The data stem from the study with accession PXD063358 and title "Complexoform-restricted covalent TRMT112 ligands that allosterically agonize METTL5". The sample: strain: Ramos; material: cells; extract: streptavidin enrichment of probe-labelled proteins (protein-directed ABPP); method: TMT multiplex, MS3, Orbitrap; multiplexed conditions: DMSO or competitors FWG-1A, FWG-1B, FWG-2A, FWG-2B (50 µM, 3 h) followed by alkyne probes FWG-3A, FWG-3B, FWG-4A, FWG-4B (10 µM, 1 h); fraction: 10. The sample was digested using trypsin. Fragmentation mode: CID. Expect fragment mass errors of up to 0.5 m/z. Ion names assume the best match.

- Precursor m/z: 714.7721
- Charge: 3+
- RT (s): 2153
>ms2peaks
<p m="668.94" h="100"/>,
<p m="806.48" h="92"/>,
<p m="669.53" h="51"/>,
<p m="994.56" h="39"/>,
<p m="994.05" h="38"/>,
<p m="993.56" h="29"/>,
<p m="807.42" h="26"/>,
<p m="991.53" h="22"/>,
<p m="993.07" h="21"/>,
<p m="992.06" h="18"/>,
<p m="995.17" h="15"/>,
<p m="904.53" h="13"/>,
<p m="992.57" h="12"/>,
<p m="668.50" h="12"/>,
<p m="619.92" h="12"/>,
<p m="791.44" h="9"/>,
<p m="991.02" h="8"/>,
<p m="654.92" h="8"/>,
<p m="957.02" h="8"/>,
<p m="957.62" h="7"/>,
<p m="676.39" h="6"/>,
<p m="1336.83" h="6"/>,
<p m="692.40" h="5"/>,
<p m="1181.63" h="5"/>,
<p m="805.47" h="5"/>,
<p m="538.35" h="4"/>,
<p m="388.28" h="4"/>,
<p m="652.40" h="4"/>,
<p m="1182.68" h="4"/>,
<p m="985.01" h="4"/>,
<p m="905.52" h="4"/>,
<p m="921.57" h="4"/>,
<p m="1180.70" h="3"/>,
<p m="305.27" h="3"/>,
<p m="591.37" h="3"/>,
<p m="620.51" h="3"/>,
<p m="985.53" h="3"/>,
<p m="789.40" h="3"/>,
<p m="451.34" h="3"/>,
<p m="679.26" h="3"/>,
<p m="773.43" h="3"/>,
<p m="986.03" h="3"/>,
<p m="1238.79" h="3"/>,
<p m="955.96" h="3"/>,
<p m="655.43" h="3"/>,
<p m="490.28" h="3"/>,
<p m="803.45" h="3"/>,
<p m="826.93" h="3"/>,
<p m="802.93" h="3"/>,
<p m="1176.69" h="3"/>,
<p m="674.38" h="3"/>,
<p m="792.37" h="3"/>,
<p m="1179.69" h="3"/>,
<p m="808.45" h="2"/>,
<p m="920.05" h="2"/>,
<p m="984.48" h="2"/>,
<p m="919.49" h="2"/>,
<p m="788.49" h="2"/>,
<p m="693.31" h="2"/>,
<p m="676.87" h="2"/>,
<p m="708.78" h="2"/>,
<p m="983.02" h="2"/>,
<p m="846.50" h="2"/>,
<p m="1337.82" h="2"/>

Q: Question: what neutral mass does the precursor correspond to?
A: 2141.294 Da [(m/z − 1.00728) × 3].

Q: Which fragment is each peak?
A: y1 at 451.34 | y2 at 538.35 | y3 at 652.40 | y5 at 806.48 | y6 at 1238.79 | y6(2+) at 619.92 | y7(2+) at 676.39 | y10(2+) at 826.93 | b3 at 490.28 | b4 at 591.37 | b6 at 791.44 | b7 at 904.53 | b8 at 1336.83 | b8(2+) at 668.94 | b11(2+) at 802.93 | b12(2+) at 846.50 | y5-H2O at 788.49 | y5-NH3 at 789.40 | b5-H2O at 674.38 | b6-H2O at 773.43 | b6+i at 792.37 | y5+i at 807.42 | b7+i at 905.52 | b8+i at 1337.82

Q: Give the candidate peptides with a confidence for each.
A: [+304.2071]-GGATTVLK[+304.2071]PGNSK[+304.2071] [0.99]